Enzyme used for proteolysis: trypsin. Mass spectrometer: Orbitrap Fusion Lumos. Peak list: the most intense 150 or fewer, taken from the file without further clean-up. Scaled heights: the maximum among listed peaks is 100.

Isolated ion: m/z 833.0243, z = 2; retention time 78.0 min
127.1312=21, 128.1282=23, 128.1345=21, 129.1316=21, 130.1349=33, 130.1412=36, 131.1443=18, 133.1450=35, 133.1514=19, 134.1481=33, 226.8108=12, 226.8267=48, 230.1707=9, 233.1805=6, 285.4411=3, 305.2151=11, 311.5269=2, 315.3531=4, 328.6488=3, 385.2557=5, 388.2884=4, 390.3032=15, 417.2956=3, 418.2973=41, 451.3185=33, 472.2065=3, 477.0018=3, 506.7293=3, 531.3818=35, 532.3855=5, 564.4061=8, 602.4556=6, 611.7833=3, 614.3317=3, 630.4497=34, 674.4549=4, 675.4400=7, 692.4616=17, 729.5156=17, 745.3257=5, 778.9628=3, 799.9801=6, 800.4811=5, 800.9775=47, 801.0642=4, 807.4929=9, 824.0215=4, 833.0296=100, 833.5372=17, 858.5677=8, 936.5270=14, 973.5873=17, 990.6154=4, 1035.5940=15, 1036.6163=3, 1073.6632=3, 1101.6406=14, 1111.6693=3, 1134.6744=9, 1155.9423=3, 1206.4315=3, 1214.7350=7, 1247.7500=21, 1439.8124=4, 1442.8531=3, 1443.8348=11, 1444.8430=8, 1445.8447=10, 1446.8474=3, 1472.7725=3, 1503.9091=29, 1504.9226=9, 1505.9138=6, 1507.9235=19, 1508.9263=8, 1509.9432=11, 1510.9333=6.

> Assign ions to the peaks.
451.3185 y(1) +K(+304.21) | 564.4061 y(2) +I | 692.4616 y(3) +Q | 807.4929 y(4) +D | 936.5270 y(5) +E | 1035.5940 y(6) +V | 1134.6744 y(7) +V | 1247.7500 y(8) +L | 418.2973 b(1) +(+304.21)-I | 531.3818 b(2) +L | 630.4497 b(3) +V | 729.5156 b(4) +V | 858.5677 b(5) +E | 973.5873 b(6) +D | 1101.6406 b(7) +Q | 1214.7350 b(8) +I | 674.4549 y(3)-H2O | 675.4400 y(3)-NH3 | 390.3032 a(1) | 602.4556 a(3) | 824.0215 precursor-H2O++ | 833.0296 precursor++ | 472.2065 int VEDQ | 305.2151 intact tag | 127.1312 reporter ion | 128.1282 reporter ion | 128.1345 reporter ion | 129.1316 reporter ion | 130.1349 reporter ion | 130.1412 reporter ion | 131.1443 reporter ion | 133.1450 reporter ion | 133.1514 reporter ion | 134.1481 reporter ion | 532.3855 b(2) isotope | 833.5372 precursor++ isotope

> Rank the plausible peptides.
(+304.21)-ILVVEDQIK(+304.21) (99%)

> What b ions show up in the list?
b1, b2, b3, b4, b5, b6, b7 and b8.

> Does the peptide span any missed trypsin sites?
Missed cleavages: none.

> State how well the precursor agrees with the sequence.
Calculation gives m/z 833.0258, hence an error of -1.7 ppm.

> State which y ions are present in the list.
y1, y2, y3, y4, y5, y6, y7 and y8.